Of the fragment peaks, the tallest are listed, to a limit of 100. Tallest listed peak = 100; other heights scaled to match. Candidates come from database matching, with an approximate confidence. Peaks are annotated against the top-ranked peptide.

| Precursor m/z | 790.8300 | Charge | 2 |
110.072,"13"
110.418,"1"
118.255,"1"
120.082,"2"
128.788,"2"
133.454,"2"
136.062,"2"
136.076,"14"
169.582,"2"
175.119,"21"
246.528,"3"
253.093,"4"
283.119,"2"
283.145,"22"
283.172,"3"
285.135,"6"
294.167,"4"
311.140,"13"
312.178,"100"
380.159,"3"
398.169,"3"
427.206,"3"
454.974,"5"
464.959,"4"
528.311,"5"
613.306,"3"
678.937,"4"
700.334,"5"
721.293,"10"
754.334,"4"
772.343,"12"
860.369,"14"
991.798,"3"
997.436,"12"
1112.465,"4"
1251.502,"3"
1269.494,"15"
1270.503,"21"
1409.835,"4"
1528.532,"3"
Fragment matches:
y1 175.12
y2 312.18
y3 427.21
y5 613.31
y6 700.33
y7 860.37
y8 997.44
y9 1112.47
y11 1270.50
b2 311.14
b3 398.17
b6 721.29
b11 1269.49
y2-H2O 294.17
b3-H2O 380.16
a2 283.15
internal-DH 253.09
immonium H 110.07
immonium F 120.08
immonium Y 136.08
Top hit: YFSADHC(+57.02)SSVDHR
Reliability: 99%
Elemental formula: C66H93N21O23S
Calculated monoisotopic mass: 1579.6474 Da
Explained intensity: 80%
From protein: Zinc finger protein 318 (ZNF318, Q5VUA4)
Precursor neutral mass: 1579.645 Da

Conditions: Organism: Homo sapiens. Sample details: strain: HEK293T; material: cells; method: Q Exactive, data-dependent MS/MS. The protease here was trypsin. The technique used to fragment the peptides was HCD.